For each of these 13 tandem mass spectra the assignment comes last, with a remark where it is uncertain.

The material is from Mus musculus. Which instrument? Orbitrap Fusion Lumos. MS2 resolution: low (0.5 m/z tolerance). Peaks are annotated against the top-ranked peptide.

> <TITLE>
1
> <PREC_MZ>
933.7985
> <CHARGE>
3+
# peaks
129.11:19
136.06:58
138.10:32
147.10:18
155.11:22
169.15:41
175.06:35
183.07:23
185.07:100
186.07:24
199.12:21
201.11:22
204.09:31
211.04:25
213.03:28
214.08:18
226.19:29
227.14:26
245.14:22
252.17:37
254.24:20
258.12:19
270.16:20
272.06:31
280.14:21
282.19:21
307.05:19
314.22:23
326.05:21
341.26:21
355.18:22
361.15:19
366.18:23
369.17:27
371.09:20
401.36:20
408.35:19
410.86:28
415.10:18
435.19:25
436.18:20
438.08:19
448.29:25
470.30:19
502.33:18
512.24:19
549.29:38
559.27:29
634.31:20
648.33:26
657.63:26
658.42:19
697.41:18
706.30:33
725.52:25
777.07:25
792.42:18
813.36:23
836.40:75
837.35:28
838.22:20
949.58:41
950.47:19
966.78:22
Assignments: nothing assigned
Call: no reliable match
Neutral mass: 2798.374 Da

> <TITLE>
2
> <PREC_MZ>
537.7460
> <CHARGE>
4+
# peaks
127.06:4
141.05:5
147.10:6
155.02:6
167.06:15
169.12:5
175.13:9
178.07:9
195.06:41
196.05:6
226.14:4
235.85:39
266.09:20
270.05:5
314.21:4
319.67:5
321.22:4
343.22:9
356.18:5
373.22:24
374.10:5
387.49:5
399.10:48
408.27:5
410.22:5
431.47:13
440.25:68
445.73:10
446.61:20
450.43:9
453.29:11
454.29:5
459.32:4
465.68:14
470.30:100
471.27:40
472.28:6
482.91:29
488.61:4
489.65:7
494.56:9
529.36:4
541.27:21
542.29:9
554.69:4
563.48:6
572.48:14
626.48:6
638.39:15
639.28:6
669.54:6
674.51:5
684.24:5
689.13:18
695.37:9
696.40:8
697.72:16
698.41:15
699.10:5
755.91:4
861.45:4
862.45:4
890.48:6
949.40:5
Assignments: 167.06 a2; 175.13 y1; 195.06 b2; 235.85 y4²⁺; 266.09 b3; 319.67 y6²⁺; 356.18 y3-NH3; 373.22 y3; 374.10 y3 13C; 445.73 b9²⁺; 453.29 y4-NH3; 470.30 y4; 471.27 y4 13C; 494.56 b10²⁺; 541.27 y5; 542.29 y5 13C; 572.48 b12-H3PO4²⁺ or y11-H2O²⁺; 638.39 y6; 639.28 y6 13C; 695.37 y7; 697.72 y20³⁺
Call: GHAGGQRPEPSS(+79.97)PDGPAPPTR (80%); else GHAGGQRPEPS(+79.97)SPDGPAPPTR (20%)
Too few site-determining ions to place the modification firmly.
Species: Mus musculus; Neutral mass: 2146.955 Da

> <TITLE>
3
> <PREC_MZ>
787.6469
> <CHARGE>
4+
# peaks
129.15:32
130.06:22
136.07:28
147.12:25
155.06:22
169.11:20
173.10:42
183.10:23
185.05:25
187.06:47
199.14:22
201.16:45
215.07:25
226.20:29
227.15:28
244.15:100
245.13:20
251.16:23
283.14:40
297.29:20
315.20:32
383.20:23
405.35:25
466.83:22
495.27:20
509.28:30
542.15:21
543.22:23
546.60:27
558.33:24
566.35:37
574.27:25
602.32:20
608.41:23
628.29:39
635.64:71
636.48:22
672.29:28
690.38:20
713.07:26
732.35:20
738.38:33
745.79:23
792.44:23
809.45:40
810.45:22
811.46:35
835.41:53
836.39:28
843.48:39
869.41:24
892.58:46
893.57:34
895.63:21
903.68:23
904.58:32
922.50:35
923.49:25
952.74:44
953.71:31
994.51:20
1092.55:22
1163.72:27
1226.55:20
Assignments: 129.15 y1-H2O; 147.12 y1; 173.10 a2; 183.10 b2-H2O; 201.16 b2; 226.20 y2-H2O; 244.15 y2; 315.20 y3; 383.20 b4-H2O; 405.35 y7²⁺; 466.83 b9-H3PO4²⁺; 543.22 y5; 574.27 b11-H3PO4²⁺; 635.64 y17³⁺; 672.29 y6; 792.44 y7-NH3; 809.45 y7; 810.45 y7 13C; 811.46 y14²⁺; 835.41 b8-H3PO4; 836.39 b8-H3PO4 13C; 869.41 b23³⁺; 922.50 y8; 923.49 y8 13C; 952.74 y17²⁺; 1163.72 y10; 1226.55 b11-H2O
Call: LSLSLHDS(+79.97)PLTPGQSEEIQLLHEEVAPK (55%); else LSLSLHDSPLT(+79.97)PGQSEEIQLLHEEVAPK (25%); else LSLS(+79.97)LHDSPLTPGQSEEIQLLHEEVAPK (10%)
Too few site-determining ions to place the modification firmly.
Species: Mus musculus; Neutral mass: 3146.558 Da

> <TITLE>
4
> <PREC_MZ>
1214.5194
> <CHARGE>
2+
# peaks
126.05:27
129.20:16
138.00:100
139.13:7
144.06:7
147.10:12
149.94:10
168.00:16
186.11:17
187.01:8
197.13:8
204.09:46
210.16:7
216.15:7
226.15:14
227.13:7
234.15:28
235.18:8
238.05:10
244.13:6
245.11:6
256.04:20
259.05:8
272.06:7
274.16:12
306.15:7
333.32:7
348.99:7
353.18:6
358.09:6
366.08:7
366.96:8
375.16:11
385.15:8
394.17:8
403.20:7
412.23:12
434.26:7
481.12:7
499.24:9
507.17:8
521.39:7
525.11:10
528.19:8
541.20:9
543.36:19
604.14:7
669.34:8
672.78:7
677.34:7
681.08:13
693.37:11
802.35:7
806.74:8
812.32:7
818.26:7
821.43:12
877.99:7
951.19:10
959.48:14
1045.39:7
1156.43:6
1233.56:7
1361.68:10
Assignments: 147.10 y1; 216.15 y2-H2O; 234.15 y2; 238.05 b2-NH3; 244.13 b3-H3PO4; 333.32 y3; 385.15 a4; 434.26 y4; 521.39 y5; 528.19 b5; 693.37 y7; 821.43 y8; 951.19 y18²⁺; 1045.39 y10; 1361.68 y13
Call: S(+79.97)SSADFGTFSTSQSHQTASTVSK (60%); else SSS(+79.97)ADFGTFSTSQSHQTASTVSK (20%); else SS(+79.97)SADFGTFSTSQSHQTASTVSK (15%)
Too few site-determining ions to place the modification firmly.
Species: Mus musculus; Neutral mass: 2427.024 Da

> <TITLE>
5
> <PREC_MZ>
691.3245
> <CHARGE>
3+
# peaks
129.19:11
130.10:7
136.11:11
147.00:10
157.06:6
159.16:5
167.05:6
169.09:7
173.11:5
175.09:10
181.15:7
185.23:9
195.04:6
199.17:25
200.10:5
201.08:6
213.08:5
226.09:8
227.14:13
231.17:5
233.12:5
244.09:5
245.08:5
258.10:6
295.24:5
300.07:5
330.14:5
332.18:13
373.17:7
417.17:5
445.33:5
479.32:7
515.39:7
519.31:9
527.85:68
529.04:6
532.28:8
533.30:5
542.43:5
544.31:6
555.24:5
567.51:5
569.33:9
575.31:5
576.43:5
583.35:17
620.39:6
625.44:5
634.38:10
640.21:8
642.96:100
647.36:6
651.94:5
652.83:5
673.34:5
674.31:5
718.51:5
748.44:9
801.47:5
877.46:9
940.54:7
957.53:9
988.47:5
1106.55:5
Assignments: 136.11 imm. Y; 147.00 y1; 199.17 a2; 227.14 b2; 258.10 y2-NH3; 332.18 y3; 445.33 y4; 532.28 y5; 647.36 y6; 748.44 y7; 877.46 y8; 988.47 y9-NH3; 1106.55 y10
Call: LLSPYS(+79.97)PQTQETDSIGQK (55%); else LLS(+79.97)PYSPQTQETDSIGQK (35%)
Too few site-determining ions to place the modification firmly.
Species: Mus musculus; Neutral mass: 2070.952 Da

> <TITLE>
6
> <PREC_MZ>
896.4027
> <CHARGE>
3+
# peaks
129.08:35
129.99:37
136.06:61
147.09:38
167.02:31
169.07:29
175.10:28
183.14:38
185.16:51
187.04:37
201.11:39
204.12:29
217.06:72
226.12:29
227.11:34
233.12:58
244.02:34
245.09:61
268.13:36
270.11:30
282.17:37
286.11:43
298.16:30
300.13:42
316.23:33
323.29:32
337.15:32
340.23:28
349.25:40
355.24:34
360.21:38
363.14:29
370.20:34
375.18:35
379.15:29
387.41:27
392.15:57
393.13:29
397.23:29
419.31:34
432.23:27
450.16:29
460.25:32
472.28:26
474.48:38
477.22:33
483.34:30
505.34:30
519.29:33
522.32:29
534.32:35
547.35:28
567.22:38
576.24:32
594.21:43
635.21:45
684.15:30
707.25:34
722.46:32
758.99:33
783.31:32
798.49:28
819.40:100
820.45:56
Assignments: 129.08 y1-H2O; 147.09 y1; 175.10 a2; 204.12 y2; 300.13 b3; 477.22 y5-H3PO4; 534.32 y6-H3PO4; 594.21 b5; 684.15 b12²⁺; 819.40 y9-H3PO4
Call: SDPFFILPSFQSESSTPSTGGFS(+79.97)GK (65%); else SDPFFILPSFQSESST(+79.97)PSTGGFSGK (10%); else SDPFFILPSFQSESSTPST(+79.97)GGFSGK (5%); else SDPFFILPSFQSESS(+79.97)TPSTGGFSGK (5%)
Too few site-determining ions to place the modification firmly.
Species: Mus musculus; Neutral mass: 2686.186 Da

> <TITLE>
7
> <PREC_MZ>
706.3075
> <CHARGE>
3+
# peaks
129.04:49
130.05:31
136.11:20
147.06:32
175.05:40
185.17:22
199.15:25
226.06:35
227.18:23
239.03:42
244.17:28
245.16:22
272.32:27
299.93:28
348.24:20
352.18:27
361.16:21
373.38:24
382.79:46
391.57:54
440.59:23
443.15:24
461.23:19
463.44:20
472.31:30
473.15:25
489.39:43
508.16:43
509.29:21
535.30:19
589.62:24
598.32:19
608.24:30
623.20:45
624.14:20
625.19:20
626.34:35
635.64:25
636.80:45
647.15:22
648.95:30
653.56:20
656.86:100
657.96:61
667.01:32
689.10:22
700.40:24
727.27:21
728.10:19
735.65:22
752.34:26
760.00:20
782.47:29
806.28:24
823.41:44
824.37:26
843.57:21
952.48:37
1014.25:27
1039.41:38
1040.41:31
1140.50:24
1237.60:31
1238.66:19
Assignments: 175.05 y1; 239.03 b2; 244.17 y2-H2O; 352.18 b3; 361.16 y3; 391.57 b7-H3PO4²⁺; 440.59 b7²⁺ or b8-H3PO4²⁺; 461.23 a4; 489.39 b8²⁺ or b4; 508.16 y4; 589.62 y15³⁺; 598.32 a5; 608.24 b5-H2O; 623.20 y5; 624.14 y5 13C; 626.34 b5; 700.40 p-H2O³⁺; 752.34 y6; 782.47 b7-H3PO4; 823.41 y7; 824.37 y7 13C; 952.48 y8; 1039.41 y9; 1040.41 y9 13C; 1140.50 y10; 1237.60 y11; 1238.66 y11 13C
Call: HTLHHSS(+79.97)PTSEAEDFVSR (65%); else HTLHHS(+79.97)SPTSEAEDFVSR (35%)
Too few site-determining ions to place the modification firmly.
Species: Mus musculus; Neutral mass: 2115.901 Da

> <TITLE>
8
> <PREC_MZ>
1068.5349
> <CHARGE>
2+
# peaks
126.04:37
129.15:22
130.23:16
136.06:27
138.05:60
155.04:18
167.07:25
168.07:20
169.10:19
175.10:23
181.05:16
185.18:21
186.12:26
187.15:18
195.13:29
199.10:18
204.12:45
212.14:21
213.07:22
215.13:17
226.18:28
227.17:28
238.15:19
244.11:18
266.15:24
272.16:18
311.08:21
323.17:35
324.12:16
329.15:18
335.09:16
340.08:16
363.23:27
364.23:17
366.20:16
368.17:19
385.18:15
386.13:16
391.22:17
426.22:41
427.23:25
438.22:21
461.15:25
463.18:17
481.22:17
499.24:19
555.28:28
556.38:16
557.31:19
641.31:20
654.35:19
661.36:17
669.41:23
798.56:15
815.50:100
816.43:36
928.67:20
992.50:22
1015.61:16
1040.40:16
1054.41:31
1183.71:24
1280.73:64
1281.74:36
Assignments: 129.15 y1-H2O; 329.15 b4-H2O; 386.13 b5-H2O; 461.15 y4; 499.24 b6-H2O; 557.31 y5-NH3; 661.36 y6; 815.50 y8; 816.43 y8 13C; 928.67 y9; 1015.61 y10; 1183.71 y12; 1280.73 y13; 1281.74 y13 13C
Call: GSTTGLSAT(+79.97)PPASLPGSLTNVK (40%); else GS(+79.97)TTGLSATPPASLPGSLTNVK (15%); else GST(+79.97)TGLSATPPASLPGSLTNVK (10%); else GSTT(+79.97)GLSATPPASLPGSLTNVK (10%)
Too few site-determining ions to place the modification firmly.
Species: Mus musculus; Neutral mass: 2135.055 Da

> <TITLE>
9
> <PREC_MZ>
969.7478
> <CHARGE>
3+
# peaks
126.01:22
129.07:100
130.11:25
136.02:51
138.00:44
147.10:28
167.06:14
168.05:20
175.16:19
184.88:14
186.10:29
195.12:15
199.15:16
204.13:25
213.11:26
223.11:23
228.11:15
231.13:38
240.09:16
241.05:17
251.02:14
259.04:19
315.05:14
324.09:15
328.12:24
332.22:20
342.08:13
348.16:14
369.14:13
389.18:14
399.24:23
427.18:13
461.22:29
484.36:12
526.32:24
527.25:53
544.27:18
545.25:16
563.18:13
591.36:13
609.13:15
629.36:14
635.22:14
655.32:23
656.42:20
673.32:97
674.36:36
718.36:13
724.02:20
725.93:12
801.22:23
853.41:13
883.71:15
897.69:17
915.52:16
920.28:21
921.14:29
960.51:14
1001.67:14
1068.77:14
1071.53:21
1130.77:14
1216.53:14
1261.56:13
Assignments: nothing assigned
Call: unidentified
Neutral mass: 2906.222 Da

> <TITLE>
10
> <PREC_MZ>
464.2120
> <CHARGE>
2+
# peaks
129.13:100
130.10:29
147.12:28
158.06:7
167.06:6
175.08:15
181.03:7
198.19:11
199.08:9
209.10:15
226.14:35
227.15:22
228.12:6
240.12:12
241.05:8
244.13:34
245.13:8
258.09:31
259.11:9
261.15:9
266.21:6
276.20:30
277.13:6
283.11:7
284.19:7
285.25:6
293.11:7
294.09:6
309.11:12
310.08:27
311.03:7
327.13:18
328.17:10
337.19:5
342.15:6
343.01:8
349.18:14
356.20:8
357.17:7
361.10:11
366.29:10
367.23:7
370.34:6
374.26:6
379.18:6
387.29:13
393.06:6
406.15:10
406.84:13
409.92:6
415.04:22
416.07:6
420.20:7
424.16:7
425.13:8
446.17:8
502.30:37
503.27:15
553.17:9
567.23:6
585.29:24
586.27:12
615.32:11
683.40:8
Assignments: 129.13 y1-H2O; 147.12 y1; 240.12 b2-H2O; 244.13 y2-NH3; 258.09 b2; 261.15 y2; 327.13 b3-H3PO4; 425.13 b3; 683.40 b6-H3PO4
Call: KES(+79.97)LENK (25%); else KETSS(+79.97)APK (10%); else KET(+79.97)SSAPK (10%); else KETS(+79.97)SAPK (10%)
Neutral mass: 926.409 Da

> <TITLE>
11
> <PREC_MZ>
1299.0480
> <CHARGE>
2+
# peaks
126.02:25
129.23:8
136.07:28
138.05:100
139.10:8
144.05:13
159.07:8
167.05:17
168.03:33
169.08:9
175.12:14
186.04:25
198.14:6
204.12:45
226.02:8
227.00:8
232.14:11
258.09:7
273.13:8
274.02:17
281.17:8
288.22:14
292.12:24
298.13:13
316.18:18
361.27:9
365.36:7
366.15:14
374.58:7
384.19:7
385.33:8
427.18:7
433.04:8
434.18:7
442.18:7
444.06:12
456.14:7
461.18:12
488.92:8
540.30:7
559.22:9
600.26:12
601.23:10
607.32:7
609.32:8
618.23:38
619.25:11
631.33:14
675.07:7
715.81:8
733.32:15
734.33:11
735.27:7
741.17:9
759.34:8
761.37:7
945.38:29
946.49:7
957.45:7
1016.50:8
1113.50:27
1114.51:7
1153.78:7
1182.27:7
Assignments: 136.07 imm. Y; 159.07 imm. W; 175.12 y1; 232.14 y2; 288.22 a2; 298.13 b2-H2O; 316.18 b2; 361.27 y3; 461.18 b3-H2O; 600.26 y5-H2O; 607.32 b4; 618.23 y5; 619.25 y5 13C; 733.32 y6; 945.38 y8; 946.49 y8 13C; 1016.50 y9; 1113.50 y10; 1114.51 y10 13C
Call: EWYQSTIPQSPS(+79.97)PAPDDQEEGR (80%); else EWYQSTIPQS(+79.97)PSPAPDDQEEGR (15%)
Too few site-determining ions to place the modification firmly.
Species: Mus musculus; Neutral mass: 2596.081 Da

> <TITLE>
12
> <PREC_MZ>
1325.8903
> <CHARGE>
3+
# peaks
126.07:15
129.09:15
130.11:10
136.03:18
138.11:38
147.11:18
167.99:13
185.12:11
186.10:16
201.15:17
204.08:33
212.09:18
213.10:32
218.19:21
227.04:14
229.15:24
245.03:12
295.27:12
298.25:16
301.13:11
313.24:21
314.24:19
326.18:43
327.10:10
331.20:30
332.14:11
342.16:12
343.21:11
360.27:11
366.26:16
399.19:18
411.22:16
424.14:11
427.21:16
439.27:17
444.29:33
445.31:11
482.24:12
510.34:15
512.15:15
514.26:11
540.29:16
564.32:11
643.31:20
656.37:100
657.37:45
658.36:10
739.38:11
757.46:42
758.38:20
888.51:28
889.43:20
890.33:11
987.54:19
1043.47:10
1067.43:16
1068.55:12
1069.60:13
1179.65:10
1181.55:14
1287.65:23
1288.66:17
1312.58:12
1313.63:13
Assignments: nothing assigned
Call: none found
Neutral mass: 3974.649 Da

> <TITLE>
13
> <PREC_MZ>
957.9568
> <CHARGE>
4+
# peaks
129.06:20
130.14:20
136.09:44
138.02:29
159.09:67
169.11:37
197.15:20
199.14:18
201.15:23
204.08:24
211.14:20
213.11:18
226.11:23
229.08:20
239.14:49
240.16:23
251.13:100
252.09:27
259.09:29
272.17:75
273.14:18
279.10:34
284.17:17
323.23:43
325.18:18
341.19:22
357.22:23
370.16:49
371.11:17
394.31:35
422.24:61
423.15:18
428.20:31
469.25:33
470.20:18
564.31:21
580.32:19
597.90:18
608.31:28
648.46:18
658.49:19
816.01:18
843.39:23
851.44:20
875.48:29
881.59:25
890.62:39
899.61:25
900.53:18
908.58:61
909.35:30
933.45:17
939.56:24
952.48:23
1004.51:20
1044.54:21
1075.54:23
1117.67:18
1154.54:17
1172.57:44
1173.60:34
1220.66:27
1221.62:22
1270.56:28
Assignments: nothing assigned
Call: unassigned
Neutral mass: 3827.798 Da